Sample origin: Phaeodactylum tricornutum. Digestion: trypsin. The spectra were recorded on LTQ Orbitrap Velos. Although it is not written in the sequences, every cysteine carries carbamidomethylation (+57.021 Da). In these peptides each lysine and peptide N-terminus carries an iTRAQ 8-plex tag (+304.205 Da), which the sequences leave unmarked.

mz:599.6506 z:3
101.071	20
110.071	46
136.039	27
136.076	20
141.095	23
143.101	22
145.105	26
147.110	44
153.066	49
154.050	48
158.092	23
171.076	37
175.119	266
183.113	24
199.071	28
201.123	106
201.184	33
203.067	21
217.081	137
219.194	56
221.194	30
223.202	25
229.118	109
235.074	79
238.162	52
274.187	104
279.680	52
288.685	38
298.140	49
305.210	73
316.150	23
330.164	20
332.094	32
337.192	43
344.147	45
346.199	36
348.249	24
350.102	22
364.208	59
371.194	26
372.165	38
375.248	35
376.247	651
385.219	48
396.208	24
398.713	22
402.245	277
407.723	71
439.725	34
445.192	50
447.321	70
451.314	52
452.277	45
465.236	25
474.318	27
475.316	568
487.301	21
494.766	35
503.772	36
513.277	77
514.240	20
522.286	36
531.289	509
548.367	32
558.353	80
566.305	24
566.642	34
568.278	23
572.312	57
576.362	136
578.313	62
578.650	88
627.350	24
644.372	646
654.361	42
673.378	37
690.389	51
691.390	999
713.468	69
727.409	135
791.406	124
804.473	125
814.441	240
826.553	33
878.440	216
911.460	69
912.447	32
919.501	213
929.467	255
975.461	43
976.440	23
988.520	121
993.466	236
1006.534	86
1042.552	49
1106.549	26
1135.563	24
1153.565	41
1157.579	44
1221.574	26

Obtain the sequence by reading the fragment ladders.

From precursor m/z 599.6506 and charge 3+, the neutral mass comes to 1795.930 Da.

y fragments, read from the C-terminus, starting with one water and one proton (19.018):
y1 175.119: +156.101 = R
y2 274.187: +99.068 = V
y3 402.245: +128.058 = Q
y4 531.289: +129.044 = E
y5 644.372: +113.083 = L/I
y6 791.406: +147.034 = M(+15.99)
y7 878.440: +87.034 = S
y8 993.466: +115.026 = D
y9 1106.549: +113.083 = L/I
y10 1221.574: +115.025 = D
Last y -> MH+ (whole peptide): 575.36 = a stretch that the mass alone does not identify

Here is the b series, read from the N-terminus and starting from a proton (1.007):
b1 376.247: +375.240 = A with the terminal +304.21
b2 475.316: +99.069 = V
b3 576.362: +101.046 = T
b4 691.390: +115.028 = D
b5 804.473: +113.083 = L/I
b6 919.501: +115.028 = D
b7 1006.534: +87.033 = S
b8 1153.565: +147.031 = M(+15.99)

Result: AVTDLDSM[+15.9949]LEQVR, 1795.929 Da (calculated). Telling L from I takes more than these masses.

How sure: 0.99
Fragment matches: Q immonium = 101.071 | y1-17 = 158.092 | y1 = 175.119 | int. VT-18 = 183.113 | int. TD-18 = 199.071 | int. VT = 201.123 | int. DS = 203.067 | int. TD = 217.081 | int. DL = 229.118 | int. SM[+15.9949] = 235.074 | y2 = 274.187 | int. VTD-18 = 298.140 | cleaved tag = 305.210 | int. VTD = 316.150 | int. TDL = 330.164 | int. DLD = 344.147 | a1 = 348.249 | int. DSM[+15.9949] = 350.102 | y6-64^2+ = 364.208 | int. LEQ = 371.194 | b1 = 376.247 | y3-17 = 385.219 | y6^2+ = 396.208 | y3 = 402.245 | y7-64^2+ = 407.723 | y7^2+ = 439.725 | int. TDLD = 445.192 | a2 = 447.321 | b2 = 475.316 | y4-18 = 513.277 | y4 = 531.289 | a3 = 548.367 | b3-18 = 558.353 | b3 = 576.362 | parent-64^3+ = 578.313 | parent-64^3+ M+1 = 578.650 | y5-17 = 627.350 | y5 = 644.372 | b4-18 = 673.378 | b4 = 691.390 | y6-64 = 727.409 | y6 = 791.406 | b5 = 804.473 | y7-64 = 814.441 | y7 = 878.440 | b6 = 919.501 | y8-64 = 929.467 | y8-18 = 975.461 | y8-17 = 976.440 | b7-18 = 988.520 | y8 = 993.466 | b7 = 1006.534 | y9-64 = 1042.552 | y9 = 1106.549 | b8-18 = 1135.563 | b8 = 1153.565 | y10-64 = 1157.579 | y10 = 1221.574